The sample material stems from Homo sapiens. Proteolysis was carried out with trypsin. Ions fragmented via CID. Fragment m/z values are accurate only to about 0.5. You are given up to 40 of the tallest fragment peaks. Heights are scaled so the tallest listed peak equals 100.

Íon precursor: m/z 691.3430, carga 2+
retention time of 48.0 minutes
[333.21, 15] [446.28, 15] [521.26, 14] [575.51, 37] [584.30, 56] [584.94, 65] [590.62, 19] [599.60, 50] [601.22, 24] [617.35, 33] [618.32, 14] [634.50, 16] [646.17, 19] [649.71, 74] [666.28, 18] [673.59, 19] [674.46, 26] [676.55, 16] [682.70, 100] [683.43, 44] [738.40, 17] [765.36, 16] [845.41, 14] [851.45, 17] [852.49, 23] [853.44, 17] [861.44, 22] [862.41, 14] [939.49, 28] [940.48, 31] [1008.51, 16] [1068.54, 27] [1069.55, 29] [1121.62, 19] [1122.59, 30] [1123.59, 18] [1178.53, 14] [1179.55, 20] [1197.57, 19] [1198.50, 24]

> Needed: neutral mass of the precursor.
The expression (m/z − 1.00728) × 2 evaluates to 1380.671 Da.

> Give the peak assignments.
y6 = 617.35, y8 +EV = 845.41, y9 +Y = 1008.51, y10 +I = 1121.62, b5 = 666.28, b6 +V = 765.36, b7 +S = 852.49, b9 +NR = 1122.59, precursor-H2O++ = 682.70, y6 13C = 618.32, b9 13C = 1123.59

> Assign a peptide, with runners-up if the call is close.
LM[Oxidation]IYEVSNRPSG
Est. probability: 0.99

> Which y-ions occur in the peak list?
y6, y8, y9 and y10.